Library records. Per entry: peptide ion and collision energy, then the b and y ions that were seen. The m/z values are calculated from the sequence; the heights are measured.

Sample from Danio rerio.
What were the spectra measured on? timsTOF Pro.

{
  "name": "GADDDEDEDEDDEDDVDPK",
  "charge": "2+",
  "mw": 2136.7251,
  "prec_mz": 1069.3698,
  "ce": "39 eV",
  "mzs": [359.1925,359.1198,1664.5929,1047.4113,573.2878,932.3843,847.2588,688.3148,718.2162,244.1656,1206.3553,474.1467,458.2609,603.1893,1091.3284],
  "intensities": [999,344,258,192,179,159,152,146,146,132,73,66,60,60,60],
  "annotation": ["y3","b4","y14","y9","y5","y8","b8","y6","b7","y2","b11","b5","y4","b6","b10"]
}

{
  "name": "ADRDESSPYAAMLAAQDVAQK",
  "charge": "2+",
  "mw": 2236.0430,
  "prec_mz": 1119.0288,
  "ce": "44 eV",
  "mzs": [674.2740,346.2085,587.2420,761.3060,1092.4592,458.1994,445.2769,275.1714,688.3624,943.5208,1294.5369,759.3995],
  "intensities": [999,919,919,919,759,739,699,519,440,440,440,420],
  "annotation": ["b6","y3","b5","b7","b10","b4","y4","y2","y6","y9","b12","y7"]
}

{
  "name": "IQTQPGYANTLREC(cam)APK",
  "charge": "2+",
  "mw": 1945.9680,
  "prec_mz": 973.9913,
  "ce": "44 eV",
  "mzs": [471.2562,873.4611,973.4738,343.1976,974.5088,1159.5889,1472.7493,625.3304,242.1499,760.3770,1088.5518,859.4308,1476.7263,244.1656,604.2759,475.2333,315.2027],
  "intensities": [999,805,680,652,652,527,513,458,416,389,375,333,305,291,166,153,139],
  "annotation": ["b4","y7","b9","b3","y8","y10","b13","b6","b2","y6","y9","b8","y13","y2","y5","y4","y3"]
}

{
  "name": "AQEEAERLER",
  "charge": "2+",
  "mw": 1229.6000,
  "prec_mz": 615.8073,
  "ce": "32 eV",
  "mzs": [304.1616,417.2456,573.3467,658.2679,814.3690,1031.5116,773.4265,458.1881,1159.5702,927.4531,329.1456,902.4690,1056.4956,529.2253],
  "intensities": [999,958,918,897,897,775,714,449,428,367,224,204,204,184],
  "annotation": ["y2","y3","y4","b6","b7","y8","y6","b4","y9","b8","b3","y7","b9","b5"]
}